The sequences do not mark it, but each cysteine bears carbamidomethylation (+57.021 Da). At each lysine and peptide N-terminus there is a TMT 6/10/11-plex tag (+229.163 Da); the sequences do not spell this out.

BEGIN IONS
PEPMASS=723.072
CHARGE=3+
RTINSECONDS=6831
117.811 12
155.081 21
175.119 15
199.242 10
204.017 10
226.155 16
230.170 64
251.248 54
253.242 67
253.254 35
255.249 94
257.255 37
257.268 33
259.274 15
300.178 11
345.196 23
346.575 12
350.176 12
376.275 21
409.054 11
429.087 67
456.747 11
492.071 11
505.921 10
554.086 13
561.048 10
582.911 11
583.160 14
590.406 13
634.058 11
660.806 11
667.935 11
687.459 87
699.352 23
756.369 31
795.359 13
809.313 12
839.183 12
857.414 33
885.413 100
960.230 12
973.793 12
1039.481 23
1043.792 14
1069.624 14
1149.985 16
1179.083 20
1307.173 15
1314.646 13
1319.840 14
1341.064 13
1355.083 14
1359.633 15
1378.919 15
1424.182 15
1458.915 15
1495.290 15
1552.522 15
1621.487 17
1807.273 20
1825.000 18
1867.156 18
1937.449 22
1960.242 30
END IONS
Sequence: DPQEGEPGVQTIPLTK
Assignment confidence: firm
Other candidates: none
Molecular formula: C90[13C]8H161N21[15N]2O31
Theoretical neutral mass: 2166.1938 Da
Explained intensity: 28%
Backbone bonds with an ion: 8 of 15
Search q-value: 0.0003
Source protein: Macrophage stimulating 1 (A0A3Q2DW28)
Location: 560-575
Protein's organism: Cyprinodon variegatus
Residues the ladder does not order: P2-E4, P7-G8, V9-I12, L14-T15
Marked peaks: 230.170 (intact tag); 345.196 (b1); 376.275 (y1); 590.406 (y3); 687.459 (y4); 699.352 (b4); 756.369 (b5); 857.414 (a6); 885.413 (b6); 1039.481 (b8)

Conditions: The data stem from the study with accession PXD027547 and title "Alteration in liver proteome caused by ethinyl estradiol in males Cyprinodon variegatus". organism=Cyprinodon variegatus. The sample: run type: fraction series; material: liver; sex: male; TMT mix: 5 ethinyl estradiol 100 ng/L pools and 5 solvent control (DMSO) pools; time: 7 days exposure. The digest was prepared with trypsin. The instrument was LTQ Orbitrap Elite.